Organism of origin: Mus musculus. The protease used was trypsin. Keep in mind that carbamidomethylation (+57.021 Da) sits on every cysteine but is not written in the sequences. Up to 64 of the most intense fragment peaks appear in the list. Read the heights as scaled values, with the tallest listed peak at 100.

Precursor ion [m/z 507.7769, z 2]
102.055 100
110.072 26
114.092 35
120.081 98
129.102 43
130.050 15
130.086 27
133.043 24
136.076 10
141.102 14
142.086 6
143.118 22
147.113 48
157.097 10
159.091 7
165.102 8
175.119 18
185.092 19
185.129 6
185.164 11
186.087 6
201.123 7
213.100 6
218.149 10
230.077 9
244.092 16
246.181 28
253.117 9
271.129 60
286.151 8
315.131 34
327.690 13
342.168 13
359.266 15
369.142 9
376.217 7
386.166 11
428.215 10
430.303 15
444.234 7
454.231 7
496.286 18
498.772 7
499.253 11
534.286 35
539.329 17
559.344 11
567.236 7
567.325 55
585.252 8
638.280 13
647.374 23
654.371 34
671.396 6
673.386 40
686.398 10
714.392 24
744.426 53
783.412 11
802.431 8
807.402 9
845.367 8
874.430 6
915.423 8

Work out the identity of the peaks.
| m/z | ion |
|---|---|
| 147.113 | y_1 |
| 246.181 | y_2 |
| 359.266 | y_3 |
| 430.303 | y_4 |
| 559.344 | y_5 |
| 673.386 | y_6 |
| 744.426 | y_7 |
| 142.086 | b_1 |
| 271.129 | b_2 |
| 342.168 | b_3 |
| 585.252 | b_5 |
| 129.102 | y_1-H2O |
| 130.086 | y_1-NH3 |
| 253.117 | b_2-H2O |
| 567.236 | b_5-H2O |
| 638.280 | b_6-H2O |
| 114.092 | a_1 |
| 498.772 | prec-H2O++ |
| 315.131 | int. EAN |
| 386.166 | int. ANEA |
| 428.215 | int. NEAL |
| 102.055 | imm E |

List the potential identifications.
[Formyl]-IEANEALVK
Match confidence: very likely, 85%
Not ruled out: none

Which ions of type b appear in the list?
b1, b2, b3 and b5.

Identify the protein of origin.
ATP synthase F(1) complex subunit delta, mitochondrial (Atp5f1d, Q9D3D9), residues 157 to 165.